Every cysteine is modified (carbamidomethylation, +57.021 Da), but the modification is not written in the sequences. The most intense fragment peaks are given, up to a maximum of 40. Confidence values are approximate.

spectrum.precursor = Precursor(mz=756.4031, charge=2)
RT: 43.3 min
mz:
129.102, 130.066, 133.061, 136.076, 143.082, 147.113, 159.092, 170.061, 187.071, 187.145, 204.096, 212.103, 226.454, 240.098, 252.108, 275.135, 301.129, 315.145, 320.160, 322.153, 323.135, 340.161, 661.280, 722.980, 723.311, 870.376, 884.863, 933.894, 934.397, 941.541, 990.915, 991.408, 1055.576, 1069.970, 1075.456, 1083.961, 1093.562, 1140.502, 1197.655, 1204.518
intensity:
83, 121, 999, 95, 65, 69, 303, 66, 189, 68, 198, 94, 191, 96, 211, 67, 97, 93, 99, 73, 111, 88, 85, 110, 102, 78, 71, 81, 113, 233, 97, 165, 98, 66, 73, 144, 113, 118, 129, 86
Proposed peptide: WQAANPAGLVDITR [weak, 60%]
Observed mass: 1510.792 Da
Matched peaks: y9 (941.541) | y10 (1055.576) | y12 (1197.655) | b2 (315.145) | immonium W (159.092)

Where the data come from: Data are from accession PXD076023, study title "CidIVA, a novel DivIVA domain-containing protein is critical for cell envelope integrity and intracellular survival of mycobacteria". Sample conditions: organism: Mycobacterium smegmatis; material: cell lysate immunoprecipitate; treatment: anti-FLAG pull-down; time: 12 h growth. Proteins were cut into peptides with trypsin. Spectra were recorded on orbitrap using HCD fragmentation.